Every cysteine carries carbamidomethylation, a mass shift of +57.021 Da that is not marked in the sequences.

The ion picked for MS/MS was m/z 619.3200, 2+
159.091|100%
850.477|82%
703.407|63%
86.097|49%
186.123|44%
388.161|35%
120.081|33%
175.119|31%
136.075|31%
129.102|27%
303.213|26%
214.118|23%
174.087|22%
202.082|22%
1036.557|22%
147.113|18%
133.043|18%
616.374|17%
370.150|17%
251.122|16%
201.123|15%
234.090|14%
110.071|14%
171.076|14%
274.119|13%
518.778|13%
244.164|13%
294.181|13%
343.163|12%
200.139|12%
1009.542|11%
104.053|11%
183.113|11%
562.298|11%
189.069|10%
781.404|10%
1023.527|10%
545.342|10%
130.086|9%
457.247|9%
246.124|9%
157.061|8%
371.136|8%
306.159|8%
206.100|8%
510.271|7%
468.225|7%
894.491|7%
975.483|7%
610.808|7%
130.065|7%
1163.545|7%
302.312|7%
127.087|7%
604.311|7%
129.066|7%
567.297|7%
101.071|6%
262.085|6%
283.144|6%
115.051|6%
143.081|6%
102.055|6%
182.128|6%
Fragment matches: {"175.119": "y1 +R", "303.213": "y2 +K", "545.342": "y4 +IE", "616.374": "y5 +A", "703.407": "y6 +S", "850.477": "y7 +F", "1036.557": "y8 +W", "518.778": "y8^2+", "562.298": "y9^2+ +S", "202.082": "b2 +NS", "388.161": "b3 +W", "510.271": "y8-NH3^2+", "370.150": "b3-H2O", "371.136": "b3-NH3", "174.087": "a2", "610.808": "parent-NH3^2+", "246.124": "int SW-CO", "274.119": "int SW", "86.097": "immonium L/I", "102.055": "immonium E", "120.081": "immonium F", "159.091": "immonium W"}
Possible sequences:
1. NSWFSAIEKR, probability 99%
Modifications: none; Chemical formula: C56H84N16O16; Matched intensity: 55%; Backbone bonds with an ion: 8 of 9; Protein: Protein 21.1 (QR46_3980, A0A132NQP7); Neutral mass: 1236.625 Da; Residues the ladder does not order: I7-E8

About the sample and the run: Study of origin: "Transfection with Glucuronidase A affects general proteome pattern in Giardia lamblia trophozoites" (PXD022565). Origin (species): Giardia duodenalis assemblage B. Enzyme: trypsin. Instrument used: Q Exactive HF. Fragmentation used: HCD.